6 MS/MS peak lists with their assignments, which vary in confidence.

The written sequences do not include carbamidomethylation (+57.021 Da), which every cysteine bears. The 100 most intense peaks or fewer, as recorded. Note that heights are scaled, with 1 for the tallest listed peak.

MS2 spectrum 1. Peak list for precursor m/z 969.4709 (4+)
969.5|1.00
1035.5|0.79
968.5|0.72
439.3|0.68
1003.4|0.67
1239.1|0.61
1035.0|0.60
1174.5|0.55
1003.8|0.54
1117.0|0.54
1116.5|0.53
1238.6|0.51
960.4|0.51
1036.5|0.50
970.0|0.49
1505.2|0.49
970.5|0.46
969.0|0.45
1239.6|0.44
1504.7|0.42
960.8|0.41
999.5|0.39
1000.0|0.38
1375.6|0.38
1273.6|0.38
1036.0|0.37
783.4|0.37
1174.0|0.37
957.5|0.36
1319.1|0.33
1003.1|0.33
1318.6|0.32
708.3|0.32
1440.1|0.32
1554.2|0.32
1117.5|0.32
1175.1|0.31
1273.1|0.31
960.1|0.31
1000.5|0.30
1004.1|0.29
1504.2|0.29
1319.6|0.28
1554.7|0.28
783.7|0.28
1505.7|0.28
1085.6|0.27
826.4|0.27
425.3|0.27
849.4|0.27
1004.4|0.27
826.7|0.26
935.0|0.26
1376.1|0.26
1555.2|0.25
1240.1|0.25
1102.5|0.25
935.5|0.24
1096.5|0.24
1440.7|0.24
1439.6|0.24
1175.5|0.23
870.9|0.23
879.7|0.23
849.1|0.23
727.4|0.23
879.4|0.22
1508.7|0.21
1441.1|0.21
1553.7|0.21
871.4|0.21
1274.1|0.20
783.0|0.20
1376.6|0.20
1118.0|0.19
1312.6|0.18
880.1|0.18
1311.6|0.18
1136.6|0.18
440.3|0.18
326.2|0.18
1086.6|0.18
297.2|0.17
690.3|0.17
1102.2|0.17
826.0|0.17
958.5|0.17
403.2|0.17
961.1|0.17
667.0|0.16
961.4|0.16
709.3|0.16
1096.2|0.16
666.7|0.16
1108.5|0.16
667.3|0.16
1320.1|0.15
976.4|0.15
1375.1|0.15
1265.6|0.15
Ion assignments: none
Putative peptide: no confident match

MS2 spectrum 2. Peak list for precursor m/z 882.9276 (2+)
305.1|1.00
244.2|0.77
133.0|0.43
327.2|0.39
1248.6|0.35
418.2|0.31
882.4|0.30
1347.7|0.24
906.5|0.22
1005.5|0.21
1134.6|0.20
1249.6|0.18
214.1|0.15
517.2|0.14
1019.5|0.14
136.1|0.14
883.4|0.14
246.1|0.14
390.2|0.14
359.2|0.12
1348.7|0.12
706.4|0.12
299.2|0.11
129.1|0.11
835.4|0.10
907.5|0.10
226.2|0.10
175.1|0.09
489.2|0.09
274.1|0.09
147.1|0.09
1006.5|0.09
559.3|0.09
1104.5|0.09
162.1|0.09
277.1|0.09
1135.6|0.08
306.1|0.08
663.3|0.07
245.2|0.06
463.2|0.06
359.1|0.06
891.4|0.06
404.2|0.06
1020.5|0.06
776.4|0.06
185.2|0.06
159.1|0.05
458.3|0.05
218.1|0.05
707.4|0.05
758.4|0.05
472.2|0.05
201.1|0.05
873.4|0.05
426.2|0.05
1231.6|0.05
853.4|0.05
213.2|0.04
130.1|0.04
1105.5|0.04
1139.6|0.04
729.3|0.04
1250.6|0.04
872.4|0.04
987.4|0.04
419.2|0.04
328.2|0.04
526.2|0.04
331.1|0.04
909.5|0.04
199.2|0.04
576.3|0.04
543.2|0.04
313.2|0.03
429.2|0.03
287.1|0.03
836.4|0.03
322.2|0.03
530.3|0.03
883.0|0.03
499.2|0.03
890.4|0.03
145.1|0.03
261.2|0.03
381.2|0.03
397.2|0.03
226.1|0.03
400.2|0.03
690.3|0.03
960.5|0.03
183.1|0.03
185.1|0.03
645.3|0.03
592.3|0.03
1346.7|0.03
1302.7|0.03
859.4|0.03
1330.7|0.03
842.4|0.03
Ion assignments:
y1 +R 175.1
y3 +NE 418.2
y4 +V 517.2
y6 +KL 758.4
y7 +D 873.4
b2 +QP 226.2
b5 +RNS[+79.9663] 663.3
b10 1248.6
b11 +V 1347.7
y2-17 287.1
y3-18 400.2
y4-18 499.2
b5-18 645.3
b8-98 909.5
b10-17 1231.6
b11-17 1330.7
y3 isotope 419.2
b11 isotope 1348.7
Putative peptide: QPRNS[+79.9663]QTDKLVNER, likely; else QPRNSQT[+79.9663]DKLVNER, long shot
These differ only in where the modification sits.

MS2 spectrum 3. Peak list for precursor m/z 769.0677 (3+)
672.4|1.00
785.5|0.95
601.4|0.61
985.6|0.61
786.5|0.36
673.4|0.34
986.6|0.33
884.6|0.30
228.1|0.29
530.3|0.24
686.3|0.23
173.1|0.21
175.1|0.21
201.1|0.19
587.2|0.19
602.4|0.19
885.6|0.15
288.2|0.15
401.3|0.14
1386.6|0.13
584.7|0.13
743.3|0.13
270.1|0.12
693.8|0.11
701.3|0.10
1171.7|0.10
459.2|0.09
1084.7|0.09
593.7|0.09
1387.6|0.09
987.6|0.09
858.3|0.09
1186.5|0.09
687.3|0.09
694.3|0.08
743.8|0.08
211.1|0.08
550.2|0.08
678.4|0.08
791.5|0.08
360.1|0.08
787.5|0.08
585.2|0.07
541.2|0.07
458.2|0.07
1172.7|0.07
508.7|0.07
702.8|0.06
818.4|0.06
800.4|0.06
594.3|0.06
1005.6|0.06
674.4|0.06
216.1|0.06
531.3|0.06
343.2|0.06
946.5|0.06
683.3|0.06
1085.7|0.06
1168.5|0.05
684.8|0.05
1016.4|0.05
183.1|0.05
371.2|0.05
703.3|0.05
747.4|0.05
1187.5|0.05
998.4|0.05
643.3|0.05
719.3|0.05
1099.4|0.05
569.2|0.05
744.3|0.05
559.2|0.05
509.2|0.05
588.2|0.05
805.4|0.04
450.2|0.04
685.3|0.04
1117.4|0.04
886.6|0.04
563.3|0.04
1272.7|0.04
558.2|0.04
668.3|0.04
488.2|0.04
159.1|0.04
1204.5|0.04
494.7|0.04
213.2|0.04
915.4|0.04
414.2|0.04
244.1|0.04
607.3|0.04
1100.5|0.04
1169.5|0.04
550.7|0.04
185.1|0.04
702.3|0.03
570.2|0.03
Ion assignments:
y1 +R 175.1
y5 672.4
y10^2 587.2
b4 343.2
b5 +A 414.2
y6-18 785.5
b20-98^3 678.4
b14-17^2 or b14-18^2 686.3
y5 isotope 673.4
y6-18 isotope 786.5
Putative peptide: AAAEAAVPRT[+79.9663]IGAELMELVRR selected as M+1, likely

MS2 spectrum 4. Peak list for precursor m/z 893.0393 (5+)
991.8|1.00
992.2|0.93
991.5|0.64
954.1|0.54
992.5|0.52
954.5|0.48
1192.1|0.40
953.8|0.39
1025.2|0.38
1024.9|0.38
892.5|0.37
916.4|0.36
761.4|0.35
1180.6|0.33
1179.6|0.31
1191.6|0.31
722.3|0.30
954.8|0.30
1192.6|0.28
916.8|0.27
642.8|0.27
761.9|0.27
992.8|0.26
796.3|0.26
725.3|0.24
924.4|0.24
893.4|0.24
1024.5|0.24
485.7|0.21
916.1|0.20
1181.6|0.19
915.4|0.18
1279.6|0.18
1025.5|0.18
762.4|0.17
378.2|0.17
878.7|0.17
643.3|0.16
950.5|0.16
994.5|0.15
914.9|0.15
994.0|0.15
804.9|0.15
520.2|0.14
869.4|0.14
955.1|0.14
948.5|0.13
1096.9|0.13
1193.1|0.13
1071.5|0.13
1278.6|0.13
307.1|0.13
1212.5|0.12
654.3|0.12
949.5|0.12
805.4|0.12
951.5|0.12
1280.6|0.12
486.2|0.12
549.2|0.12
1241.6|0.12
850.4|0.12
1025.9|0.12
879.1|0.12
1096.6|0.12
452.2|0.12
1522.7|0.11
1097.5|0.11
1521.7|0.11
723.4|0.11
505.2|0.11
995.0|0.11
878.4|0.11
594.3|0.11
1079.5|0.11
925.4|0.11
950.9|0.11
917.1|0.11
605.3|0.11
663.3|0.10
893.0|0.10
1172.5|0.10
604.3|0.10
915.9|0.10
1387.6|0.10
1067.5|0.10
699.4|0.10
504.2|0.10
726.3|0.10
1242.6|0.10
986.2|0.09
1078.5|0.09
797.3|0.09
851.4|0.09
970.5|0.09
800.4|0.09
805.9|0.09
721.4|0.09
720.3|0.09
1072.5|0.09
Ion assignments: none
Putative peptide: unidentified

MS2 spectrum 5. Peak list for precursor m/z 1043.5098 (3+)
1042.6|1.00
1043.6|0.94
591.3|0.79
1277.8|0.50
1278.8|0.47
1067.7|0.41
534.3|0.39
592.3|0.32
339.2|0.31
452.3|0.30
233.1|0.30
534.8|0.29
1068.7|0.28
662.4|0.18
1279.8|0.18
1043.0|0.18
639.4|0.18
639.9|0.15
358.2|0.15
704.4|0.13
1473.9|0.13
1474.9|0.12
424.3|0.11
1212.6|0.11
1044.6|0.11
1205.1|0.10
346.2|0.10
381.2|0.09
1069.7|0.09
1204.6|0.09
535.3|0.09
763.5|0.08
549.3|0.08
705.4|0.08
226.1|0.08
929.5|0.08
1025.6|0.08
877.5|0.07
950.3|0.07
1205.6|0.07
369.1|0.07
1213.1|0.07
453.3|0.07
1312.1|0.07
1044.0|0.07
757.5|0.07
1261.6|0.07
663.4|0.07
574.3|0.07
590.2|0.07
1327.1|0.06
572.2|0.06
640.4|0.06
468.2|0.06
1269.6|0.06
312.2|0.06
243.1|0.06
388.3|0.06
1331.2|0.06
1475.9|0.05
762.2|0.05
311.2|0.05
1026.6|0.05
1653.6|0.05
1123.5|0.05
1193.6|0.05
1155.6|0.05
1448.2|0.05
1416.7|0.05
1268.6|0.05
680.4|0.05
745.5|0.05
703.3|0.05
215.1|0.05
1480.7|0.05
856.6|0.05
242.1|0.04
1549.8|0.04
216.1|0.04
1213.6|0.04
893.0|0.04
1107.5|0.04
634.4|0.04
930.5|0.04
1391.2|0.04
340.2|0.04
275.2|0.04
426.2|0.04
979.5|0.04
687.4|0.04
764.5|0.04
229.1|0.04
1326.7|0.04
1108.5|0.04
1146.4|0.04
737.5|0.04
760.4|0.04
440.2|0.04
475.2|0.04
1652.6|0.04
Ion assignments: none
Putative peptide: not identified

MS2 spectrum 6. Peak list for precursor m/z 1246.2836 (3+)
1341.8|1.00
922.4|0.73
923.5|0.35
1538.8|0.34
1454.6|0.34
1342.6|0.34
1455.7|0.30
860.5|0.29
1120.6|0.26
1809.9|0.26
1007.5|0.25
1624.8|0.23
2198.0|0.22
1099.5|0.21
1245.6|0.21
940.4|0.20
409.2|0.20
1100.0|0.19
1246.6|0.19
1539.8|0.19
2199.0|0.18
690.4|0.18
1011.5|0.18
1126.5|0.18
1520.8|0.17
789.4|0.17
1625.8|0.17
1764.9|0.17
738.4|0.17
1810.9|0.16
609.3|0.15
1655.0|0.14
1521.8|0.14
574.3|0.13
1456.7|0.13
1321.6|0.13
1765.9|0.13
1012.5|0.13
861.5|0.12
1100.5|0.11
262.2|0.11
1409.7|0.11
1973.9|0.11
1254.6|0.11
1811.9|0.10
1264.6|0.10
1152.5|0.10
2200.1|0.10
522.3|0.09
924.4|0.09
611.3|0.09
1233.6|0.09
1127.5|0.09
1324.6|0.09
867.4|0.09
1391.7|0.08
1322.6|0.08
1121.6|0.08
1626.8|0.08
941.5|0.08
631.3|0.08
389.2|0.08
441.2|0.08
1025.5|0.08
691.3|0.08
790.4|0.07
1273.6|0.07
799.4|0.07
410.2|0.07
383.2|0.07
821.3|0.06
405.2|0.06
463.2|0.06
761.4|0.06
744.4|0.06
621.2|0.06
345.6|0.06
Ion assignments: none
Putative peptide: none found

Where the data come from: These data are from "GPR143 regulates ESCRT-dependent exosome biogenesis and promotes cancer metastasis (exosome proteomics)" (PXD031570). Origin (species): Homo sapiens. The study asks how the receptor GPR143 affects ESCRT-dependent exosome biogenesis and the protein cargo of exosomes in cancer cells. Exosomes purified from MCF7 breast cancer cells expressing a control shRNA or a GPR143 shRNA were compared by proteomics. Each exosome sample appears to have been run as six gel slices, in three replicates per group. The instrument was Q Exactive. Fragment masses are of low resolution, good to about 0.5 m/z.